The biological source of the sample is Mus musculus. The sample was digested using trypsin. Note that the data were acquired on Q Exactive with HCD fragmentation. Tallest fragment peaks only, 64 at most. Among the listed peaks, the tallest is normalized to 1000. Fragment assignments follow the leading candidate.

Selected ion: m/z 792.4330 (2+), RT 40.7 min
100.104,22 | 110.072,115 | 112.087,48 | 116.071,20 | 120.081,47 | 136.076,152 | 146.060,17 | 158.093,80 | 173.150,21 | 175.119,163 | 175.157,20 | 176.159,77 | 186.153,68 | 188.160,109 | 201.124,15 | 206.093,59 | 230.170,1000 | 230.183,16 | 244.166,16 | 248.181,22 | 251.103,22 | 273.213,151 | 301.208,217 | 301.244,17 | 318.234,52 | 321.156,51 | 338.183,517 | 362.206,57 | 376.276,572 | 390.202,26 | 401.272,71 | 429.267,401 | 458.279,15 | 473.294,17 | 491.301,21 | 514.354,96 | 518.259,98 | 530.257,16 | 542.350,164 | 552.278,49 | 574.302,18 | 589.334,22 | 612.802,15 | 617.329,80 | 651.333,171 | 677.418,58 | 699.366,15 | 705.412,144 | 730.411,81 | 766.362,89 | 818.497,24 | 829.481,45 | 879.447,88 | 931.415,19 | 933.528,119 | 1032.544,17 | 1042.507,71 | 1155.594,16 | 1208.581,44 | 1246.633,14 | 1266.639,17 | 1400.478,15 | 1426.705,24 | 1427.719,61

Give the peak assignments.
mz,ion
376.276,y1
491.301,y2
651.333,y3
766.362,y4
879.447,y5
1042.507,y6
1155.594,y7
301.208,b1
429.267,b2
542.350,b3
705.412,b4
818.497,b5
933.528,b6
1208.581,b8
473.294,y2-18
273.213,a1
401.272,a2
514.354,a3
677.418,a4
136.076,immonium Y
230.170,cleaved tag

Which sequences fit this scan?
#1 (tmt)-AQLYIDC(cam)DK(tmt)	0.99

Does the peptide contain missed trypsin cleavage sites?
No site was missed.

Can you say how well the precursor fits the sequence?
The computed m/z is 792.4288; the error is therefore +5.3 ppm.

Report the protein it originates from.
Thrombospondin-1 (Thbs1, P35441), residues 165 to 173.

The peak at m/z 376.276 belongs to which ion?
The signal at m/z 376.276 is annotated y1: the last residue (K), charge 1+.